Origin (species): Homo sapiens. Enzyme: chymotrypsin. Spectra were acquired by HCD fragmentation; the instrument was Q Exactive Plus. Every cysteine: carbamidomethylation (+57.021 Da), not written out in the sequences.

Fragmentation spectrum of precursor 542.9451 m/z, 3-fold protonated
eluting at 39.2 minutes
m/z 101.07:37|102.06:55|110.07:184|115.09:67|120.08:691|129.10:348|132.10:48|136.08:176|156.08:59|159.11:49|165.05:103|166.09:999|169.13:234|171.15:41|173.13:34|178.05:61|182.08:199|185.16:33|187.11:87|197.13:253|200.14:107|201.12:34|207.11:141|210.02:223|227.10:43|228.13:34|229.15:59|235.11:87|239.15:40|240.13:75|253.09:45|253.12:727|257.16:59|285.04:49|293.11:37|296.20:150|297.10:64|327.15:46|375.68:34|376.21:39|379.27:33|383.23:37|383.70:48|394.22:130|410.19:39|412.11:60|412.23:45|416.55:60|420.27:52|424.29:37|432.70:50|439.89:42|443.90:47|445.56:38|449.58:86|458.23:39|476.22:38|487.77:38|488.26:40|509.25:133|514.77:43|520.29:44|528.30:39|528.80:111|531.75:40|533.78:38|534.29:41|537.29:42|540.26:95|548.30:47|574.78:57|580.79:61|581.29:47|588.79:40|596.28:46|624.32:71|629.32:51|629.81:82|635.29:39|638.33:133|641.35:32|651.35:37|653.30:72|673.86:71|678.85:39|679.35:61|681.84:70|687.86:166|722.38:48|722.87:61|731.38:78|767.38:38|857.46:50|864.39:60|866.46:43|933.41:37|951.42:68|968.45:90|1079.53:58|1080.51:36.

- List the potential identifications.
  KQHN[+0.9840]SGPNSKPVVSF [high]

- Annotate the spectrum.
  101.07 Imm-Q | 110.07 Imm-H | 120.08 b2-H2O++ | 159.11 int VS-CO | 166.09 y1+ | 169.13 int PV-CO | 187.11 int VS | 197.13 int PV | 235.11 y2-H2O+ | 239.15 b2-H2O+ | 240.13 b2-NH3+ | 253.09 int HN[+0.9840] | 253.12 y2+ | 257.16 b2+ | 296.20 int PVV | 327.15 b6++ | 375.68 b7++ | 376.21 b3-H2O+ | 383.23 int PVVS | 394.22 b3+ | 424.29 int KPVV | 432.70 b8++ | 476.22 b9++ | 487.77 y9++ | 509.25 b4+ | 531.75 b10-NH3++ | 540.26 b10++ | 548.30 y5+ | 588.79 b11++ | 596.28 b5+ | 629.32 b12-H2O++ | 629.81 b12-NH3++ | 635.29 b6-H2O+ | 638.33 b12++ | 653.30 b6+ | 678.85 b13-H2O++ | 679.35 b13-NH3++ | 687.86 b13++ | 722.87 b14-NH3++ | 731.38 b14++ | 864.39 b8+ | 933.41 b9-H2O+ | 951.42 b9+ | 1079.53 b10+